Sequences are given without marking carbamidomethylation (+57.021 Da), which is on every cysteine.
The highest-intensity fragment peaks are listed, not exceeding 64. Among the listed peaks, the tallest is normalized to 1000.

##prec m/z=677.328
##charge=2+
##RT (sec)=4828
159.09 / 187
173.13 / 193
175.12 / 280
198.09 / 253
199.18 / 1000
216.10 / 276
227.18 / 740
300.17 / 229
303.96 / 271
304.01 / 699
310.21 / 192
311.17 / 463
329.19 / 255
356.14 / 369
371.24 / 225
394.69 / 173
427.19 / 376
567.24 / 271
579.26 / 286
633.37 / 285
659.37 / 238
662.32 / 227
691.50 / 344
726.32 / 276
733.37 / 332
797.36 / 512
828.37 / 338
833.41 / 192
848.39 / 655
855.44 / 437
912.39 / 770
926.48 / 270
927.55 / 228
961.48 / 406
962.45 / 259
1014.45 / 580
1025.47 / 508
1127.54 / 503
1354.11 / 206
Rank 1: GASLLDAFEQM(ox)R
Match probability: 99%
PTMs: oxidation on M11; Chemical formula: C57H92N16O20S; Calculated monoisotopic mass: 1352.6395 Da; Matched intensity: 37%; Backbone bonds with an ion: 7 of 11; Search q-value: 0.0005; Source protein: Collapsin response mediator protein 5.2 (dpysl5b, Q52PJ8); Residues: 107-118; Protein's organism: Danio rerio; Precursor neutral mass: 1352.641 Da; Order not fixed by the main ion series: G1-S3, E9-M11
Marked peaks: y1+ at 175.12; y4+ at 579.26; y5+ at 726.32; y6+ at 797.36; y7+ at 912.39; y8+ at 1025.47; b3+ at 216.10; b4+ at 329.19; y6-CH4SO+ at 733.37; y7-CH4SO+ at 848.39; y8-CH4SO+ at 961.48; b3-H2O+ at 198.09; b4-H2O+ at 311.17

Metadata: Taxon: Danio rerio. Sample conditions: material: photoreceptor outer segments (retina); genotype: bbs1 knockout; time: adult, 5 months; extract: sucrose gradient enriched outer segments. Proteins were cut into peptides with trypsin. MS/MS on Q Exactive HF, fragmentation by HCD.